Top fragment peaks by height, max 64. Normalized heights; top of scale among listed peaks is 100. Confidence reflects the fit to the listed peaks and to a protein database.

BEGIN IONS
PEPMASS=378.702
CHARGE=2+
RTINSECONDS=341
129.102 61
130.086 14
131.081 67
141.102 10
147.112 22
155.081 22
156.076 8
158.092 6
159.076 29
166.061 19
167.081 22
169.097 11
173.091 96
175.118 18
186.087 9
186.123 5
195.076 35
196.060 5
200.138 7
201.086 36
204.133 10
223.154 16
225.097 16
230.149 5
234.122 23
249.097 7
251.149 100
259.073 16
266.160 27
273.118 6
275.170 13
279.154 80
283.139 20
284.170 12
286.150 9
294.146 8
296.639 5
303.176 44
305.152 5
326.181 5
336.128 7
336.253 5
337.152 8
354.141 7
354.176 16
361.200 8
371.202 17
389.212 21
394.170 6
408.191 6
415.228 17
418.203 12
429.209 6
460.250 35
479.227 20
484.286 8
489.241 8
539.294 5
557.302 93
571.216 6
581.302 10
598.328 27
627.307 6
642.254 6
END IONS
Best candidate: SANISHK [98%]
Calculated mass: 755.3926 Da | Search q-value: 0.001 | Protein's organism: Mus musculus | Observed mass: 755.389 Da | Cleavage: one end was not made by the enzyme
Ion assignments:
a2	131.081
y1-H2O	129.102
b2	159.076
y2-H2O	266.160
y5	598.328
y1	147.112
y3	371.202
y3-NH3	354.176
y1-NH3	130.086
y2	284.170
y5-NH3	581.302
y4	484.286
b3	273.118
y6-H2O++	326.181

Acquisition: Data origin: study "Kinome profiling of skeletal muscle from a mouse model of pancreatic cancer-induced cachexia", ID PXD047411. Sample: Mus musculus. Conditions of this sample: strain: C57BL/6J; material: quadriceps muscle; extract: multiplexed kinase inhibitor bead enrichment. The peptides result from digestion with trypsin. Acquired on Q Exactive HF with HCD.